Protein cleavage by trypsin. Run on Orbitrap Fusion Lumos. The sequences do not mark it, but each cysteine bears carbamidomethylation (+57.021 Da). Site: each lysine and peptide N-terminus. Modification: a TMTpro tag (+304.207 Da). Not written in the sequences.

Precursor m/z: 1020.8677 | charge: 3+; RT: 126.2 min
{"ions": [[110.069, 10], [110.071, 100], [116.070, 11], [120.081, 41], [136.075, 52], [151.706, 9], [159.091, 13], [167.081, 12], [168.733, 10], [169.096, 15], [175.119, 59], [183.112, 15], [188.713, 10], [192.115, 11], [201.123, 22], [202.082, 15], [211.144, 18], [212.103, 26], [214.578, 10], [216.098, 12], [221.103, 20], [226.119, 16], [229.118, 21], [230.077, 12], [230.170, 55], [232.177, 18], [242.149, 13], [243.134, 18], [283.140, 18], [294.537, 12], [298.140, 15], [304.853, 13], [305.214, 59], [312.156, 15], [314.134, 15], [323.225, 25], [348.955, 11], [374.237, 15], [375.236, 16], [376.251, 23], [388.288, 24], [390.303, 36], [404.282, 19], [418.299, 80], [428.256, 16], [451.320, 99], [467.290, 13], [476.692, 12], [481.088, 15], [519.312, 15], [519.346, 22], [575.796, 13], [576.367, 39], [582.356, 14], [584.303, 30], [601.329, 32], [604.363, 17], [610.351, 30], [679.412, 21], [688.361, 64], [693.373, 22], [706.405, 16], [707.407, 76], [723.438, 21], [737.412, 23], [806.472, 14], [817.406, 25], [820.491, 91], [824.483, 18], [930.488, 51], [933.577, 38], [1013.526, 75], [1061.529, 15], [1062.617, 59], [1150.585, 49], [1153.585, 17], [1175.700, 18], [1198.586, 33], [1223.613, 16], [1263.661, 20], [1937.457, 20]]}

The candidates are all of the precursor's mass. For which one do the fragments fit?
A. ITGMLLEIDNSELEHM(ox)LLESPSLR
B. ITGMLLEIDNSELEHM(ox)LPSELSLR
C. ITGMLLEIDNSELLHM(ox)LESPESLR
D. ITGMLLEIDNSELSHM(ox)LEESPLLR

C: ITGMLLEIDNSELLHM(ox)LESPESLR.

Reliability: probable
Interpreted peaks:
110.07,imm. H
820.49,b5
418.30,b1
707.41,b4
1013.53,y9-CH4SO
688.36,y6
175.12,y1
305.21,tag ion
1062.62,b7
930.49,y8
1150.59,y10-CH4SO
576.37,b3
933.58,b6
390.30,a1
601.33,y5
584.30,y5-NH3
817.41,y7
519.35,b2
679.41,a4
1263.66,y11-CH4SO
1175.70,b8
375.24,y3
314.13,int ESP